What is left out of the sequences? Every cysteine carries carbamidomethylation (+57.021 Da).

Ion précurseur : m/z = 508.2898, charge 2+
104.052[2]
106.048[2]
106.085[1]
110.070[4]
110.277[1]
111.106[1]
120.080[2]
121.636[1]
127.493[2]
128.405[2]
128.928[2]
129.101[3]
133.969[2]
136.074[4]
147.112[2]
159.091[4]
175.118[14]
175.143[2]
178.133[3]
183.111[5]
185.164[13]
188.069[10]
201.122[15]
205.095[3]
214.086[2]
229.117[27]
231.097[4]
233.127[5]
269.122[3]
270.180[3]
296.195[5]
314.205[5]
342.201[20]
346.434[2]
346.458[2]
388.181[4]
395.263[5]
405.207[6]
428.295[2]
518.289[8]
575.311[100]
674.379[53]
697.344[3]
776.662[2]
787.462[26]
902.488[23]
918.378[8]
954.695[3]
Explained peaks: 175.118 = y1; 405.207 = y3; 518.289 = y4; 575.311 = y5; 674.379 = y6; 787.462 = y7; 902.488 = y8; 229.117 = b2; 342.201 = b3; 388.181 = y3-NH3; 201.122 = a2; 314.205 = a3; 231.097 = int TE; 270.180 = int LVG
Possible sequences:
1. LDLVGLTER (99%)
Modifications: none; Error: -5.8 ppm; Share of listed intensity explained: 73%; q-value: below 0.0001

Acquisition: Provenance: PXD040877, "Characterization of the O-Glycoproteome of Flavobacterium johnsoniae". The biological material was derived from Flavobacterium johnsoniae UW101. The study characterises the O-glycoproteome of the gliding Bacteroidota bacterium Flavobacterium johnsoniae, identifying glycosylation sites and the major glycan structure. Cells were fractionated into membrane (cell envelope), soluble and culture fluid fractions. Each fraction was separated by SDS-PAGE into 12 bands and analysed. Proteins were digested with trypsin. The experiment used Orbitrap Fusion Lumos as its mass spectrometer.